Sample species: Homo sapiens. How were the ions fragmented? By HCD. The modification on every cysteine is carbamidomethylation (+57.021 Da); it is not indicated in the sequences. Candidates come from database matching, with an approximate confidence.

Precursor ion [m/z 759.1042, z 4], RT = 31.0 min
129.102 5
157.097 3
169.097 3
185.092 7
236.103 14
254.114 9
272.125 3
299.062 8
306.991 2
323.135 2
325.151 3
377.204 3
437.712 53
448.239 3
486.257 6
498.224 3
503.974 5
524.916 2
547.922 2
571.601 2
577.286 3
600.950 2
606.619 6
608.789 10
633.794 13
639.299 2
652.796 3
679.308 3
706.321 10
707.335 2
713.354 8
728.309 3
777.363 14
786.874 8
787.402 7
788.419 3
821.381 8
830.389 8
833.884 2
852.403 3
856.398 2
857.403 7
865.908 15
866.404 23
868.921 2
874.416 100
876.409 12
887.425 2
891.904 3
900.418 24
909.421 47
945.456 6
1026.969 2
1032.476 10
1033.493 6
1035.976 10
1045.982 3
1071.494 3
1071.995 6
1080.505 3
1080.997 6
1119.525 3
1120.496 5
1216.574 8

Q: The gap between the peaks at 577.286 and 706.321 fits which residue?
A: The two peaks differ by 129.035; this matches glutamate (E), residue mass 129.043.

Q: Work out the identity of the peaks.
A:
ion	m/z
y8	874.42
y8(2+)	437.71
b17(2+)	909.42
b17-H2O(2+)	900.42
b16(2+) iso1	866.40
b16(2+)	865.91
y7	777.36
y12(2+)	608.79
y10	1032.48
y6	706.32
b20-H2O(2+)	1035.98
internal SPS-H2O	254.11
b15-H2O(2+)	821.38
y12	1216.57
b13(2+)	713.35
b14(2+)	786.87
b15(2+)	830.39
internal SP	185.09
y9	945.46
b21-NH3(2+)	1072.00
b17(3+)	606.62
b21(2+) iso1	1081.00
b4	486.26
y1-H2O	129.10
y4	448.24
y11	1119.53
y5	577.29
y14-NH3(2+)	679.31
b21-H2O(2+)	1071.49
internal SP-CO	157.10
y3	377.20
internal AP	169.10
b21(2+)	1080.51
internal SPS	272.13
internal PAEEA	498.22
b14(3+)	524.92
y8-H2O	856.40

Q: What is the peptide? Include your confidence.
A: KLEDSTITGSHQQM(ox)SASPSSAPAEEATEK
Estimated confidence: 99%
Not ruled out: none in contention